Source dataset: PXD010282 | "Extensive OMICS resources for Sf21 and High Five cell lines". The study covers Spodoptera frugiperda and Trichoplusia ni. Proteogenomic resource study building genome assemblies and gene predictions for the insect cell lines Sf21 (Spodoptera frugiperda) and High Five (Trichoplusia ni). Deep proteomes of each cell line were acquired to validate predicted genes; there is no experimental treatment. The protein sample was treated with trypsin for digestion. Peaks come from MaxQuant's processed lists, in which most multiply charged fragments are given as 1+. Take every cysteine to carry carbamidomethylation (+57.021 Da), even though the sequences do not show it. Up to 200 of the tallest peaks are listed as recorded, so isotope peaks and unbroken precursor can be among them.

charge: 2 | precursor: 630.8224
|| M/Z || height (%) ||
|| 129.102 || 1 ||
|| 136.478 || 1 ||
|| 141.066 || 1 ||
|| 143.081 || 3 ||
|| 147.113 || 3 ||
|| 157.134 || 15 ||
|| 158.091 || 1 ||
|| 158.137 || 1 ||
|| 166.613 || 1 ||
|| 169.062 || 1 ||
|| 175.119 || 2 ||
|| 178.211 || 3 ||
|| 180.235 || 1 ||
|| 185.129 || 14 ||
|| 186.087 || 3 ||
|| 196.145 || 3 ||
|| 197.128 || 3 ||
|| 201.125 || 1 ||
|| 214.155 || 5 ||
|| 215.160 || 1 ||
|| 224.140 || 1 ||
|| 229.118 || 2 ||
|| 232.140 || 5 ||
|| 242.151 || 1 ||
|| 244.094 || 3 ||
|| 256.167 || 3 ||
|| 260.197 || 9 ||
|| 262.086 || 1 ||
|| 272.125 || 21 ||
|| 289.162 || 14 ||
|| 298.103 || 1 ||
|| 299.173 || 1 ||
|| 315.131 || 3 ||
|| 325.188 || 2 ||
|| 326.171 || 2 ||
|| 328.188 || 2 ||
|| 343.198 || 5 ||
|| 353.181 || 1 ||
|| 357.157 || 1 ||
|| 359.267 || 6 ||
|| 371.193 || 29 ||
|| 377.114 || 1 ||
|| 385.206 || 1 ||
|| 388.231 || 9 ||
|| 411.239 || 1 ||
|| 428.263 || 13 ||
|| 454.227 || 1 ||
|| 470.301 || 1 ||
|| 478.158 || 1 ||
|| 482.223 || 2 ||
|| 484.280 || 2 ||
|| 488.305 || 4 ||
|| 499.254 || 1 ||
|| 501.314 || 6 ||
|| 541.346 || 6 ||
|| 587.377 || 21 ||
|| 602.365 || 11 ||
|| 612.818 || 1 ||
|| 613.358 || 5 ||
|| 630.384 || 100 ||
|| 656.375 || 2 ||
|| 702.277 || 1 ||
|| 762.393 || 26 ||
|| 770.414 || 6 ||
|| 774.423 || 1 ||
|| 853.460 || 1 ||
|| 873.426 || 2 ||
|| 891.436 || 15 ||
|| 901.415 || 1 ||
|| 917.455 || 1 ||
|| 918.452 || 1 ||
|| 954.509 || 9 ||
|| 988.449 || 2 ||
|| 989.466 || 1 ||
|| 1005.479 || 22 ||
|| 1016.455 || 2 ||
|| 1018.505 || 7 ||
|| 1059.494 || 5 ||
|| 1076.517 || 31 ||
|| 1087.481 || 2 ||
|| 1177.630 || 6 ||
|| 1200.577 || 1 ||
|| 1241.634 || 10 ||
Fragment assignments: 175.119 -> y1 +R, 232.140 -> y2 +G, 289.162 -> y3 +G, 388.231 -> y4 +V, 501.314 -> y5 +L, 602.365 -> y6 +T, 762.393 -> y7 +C, 891.436 -> y8 +E, 1005.479 -> y9 +N, 1076.517 -> y10 +A, 185.129 -> b2 +AL, 256.167 -> b3 +A, 499.254 -> b5 +NE, 158.091 -> y1-NH3, 988.449 -> y9-NH3, 1059.494 -> y10-NH3, 353.181 -> b4-NH3, 482.223 -> b5-NH3, 157.134 -> a2, 186.087 -> AN internal, 244.094 -> NE internal, 262.086 -> CT internal, 299.173 -> LAN internal, 315.131 -> ANE internal, 158.137 -> a2 isotope
Proposed peptide: ALANECTLVGGR
Confidence: almost certain, 99%
Modified residues: only the fixed ones | Precursor error: +0.8 ppm | Backbone bonds with an ion: 10 of 11 | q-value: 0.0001 | Observed mass: 1259.630 Da | Stretches of unproven order: A1-L2